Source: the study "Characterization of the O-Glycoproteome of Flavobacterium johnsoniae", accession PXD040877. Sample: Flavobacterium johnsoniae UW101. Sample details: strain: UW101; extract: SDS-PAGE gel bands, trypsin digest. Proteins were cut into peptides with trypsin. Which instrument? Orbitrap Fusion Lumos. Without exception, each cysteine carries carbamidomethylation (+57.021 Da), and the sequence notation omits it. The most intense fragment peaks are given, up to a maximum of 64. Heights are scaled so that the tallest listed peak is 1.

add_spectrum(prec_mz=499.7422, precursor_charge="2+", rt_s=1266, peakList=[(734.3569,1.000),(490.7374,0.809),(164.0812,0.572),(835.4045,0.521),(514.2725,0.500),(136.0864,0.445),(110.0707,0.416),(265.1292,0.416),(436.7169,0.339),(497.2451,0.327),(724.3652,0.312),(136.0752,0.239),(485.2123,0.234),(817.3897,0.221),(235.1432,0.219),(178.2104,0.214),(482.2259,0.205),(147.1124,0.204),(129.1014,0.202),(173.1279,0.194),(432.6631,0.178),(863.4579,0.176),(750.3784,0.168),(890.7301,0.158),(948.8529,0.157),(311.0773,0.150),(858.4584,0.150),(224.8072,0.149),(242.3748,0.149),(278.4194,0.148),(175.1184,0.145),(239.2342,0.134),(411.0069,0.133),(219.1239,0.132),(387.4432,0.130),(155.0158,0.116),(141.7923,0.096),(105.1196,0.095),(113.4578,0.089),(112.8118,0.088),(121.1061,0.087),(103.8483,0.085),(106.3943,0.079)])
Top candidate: (+26)-HTGYPGGQR
Posterior probability: 0.75
Peak annotations: [(110.0707, "imm(H)"), (136.0752, "imm(Y)"), (136.0864, "a1+"), (164.0812, "b1+"), (175.1184, "y1+"), (265.1292, "b2+"), (485.2123, "b4+"), (490.7374, "prec-H2O++"), (497.2451, "y5-NH3+"), (514.2725, "y5+"), (734.3569, "y7+"), (817.3897, "y8-H2O+"), (835.4045, "y8+")]